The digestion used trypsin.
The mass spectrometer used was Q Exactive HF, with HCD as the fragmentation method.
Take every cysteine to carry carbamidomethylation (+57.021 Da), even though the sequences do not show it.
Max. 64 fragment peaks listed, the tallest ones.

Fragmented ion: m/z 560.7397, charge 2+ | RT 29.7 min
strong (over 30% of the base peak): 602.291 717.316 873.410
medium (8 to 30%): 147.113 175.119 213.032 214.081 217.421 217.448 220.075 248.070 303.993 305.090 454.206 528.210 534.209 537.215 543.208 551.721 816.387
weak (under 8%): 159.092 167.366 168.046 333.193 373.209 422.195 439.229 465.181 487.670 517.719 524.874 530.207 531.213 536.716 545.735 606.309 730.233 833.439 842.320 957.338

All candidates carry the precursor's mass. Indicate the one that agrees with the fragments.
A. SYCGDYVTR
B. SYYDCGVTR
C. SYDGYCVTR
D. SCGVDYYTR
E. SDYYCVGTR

Final answer: D, SCGVDYYTR. Matches among the b and y ions: 1 for A, 1 for B, 1 for C, 8 for D and 2 for E.

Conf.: high, 99%
Marked peaks: 873.410 -> y7+ | 717.316 -> y5+ | 602.291 -> y4+ | 248.070 -> b2+ | 305.090 -> b3+ | 816.387 -> y6+ | 175.119 -> y1+ | 220.075 -> a2+ | 543.208 -> int DYYT | 439.229 -> y3+